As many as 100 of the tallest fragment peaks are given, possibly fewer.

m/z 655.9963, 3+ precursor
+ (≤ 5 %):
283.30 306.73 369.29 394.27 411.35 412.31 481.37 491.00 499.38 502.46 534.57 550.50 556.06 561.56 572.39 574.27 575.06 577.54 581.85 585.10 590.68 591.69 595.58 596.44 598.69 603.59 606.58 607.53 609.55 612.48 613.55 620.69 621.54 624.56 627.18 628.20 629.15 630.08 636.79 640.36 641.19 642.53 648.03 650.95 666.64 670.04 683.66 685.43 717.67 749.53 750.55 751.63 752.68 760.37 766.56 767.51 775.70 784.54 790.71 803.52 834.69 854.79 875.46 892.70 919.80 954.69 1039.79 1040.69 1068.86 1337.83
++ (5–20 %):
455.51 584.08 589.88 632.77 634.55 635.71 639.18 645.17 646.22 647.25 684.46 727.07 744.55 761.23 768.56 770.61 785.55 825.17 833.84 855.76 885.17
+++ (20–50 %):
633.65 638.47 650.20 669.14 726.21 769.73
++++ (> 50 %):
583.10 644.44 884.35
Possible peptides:
1. QATQSNATPSAPAESRPPR 99%
Molecular formula: C80H132N28O30
Calculated monoisotopic mass: 1964.9664 Da
Bond coverage: 9 of 18
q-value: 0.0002
Protein: Tetraspanin family protein (SELMODRAFT_172827, D8RMW5)
Position in protein: 218-236
Taxon: Selaginella moellendorffii
Order not fixed by the main ion series: Q1-A2, N6-A7, P9-S10, A11-E14, S15-R16, P17-R19
Peak labels: [(369.29, "y3"), (491.00, "y9²⁺"), (583.10, "y11²⁺"), (589.88, "y17³⁺"), (612.48, "y5"), (633.65, "y12²⁺"), (650.20, "parent-H2O³⁺"), (669.14, "y13²⁺ or b14-H2O²⁺"), (684.46, "b7-NH3"), (685.43, "b7-NH3 13C"), (726.21, "y14²⁺"), (769.73, "y15²⁺"), (833.84, "y16²⁺"), (884.35, "y17²⁺")]

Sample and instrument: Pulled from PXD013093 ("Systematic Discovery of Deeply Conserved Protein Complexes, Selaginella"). The specimen is from Selaginella moellendorffii. Recorded for this sample: run type: fraction series; material: green tissue; extract: native protein extract, size exclusion chromatography; fraction: SEC fraction 05. Digestion of the proteins employed trypsin. The instrument was Orbitrap Fusion Lumos. Expect fragment mass errors of up to 0.5 m/z.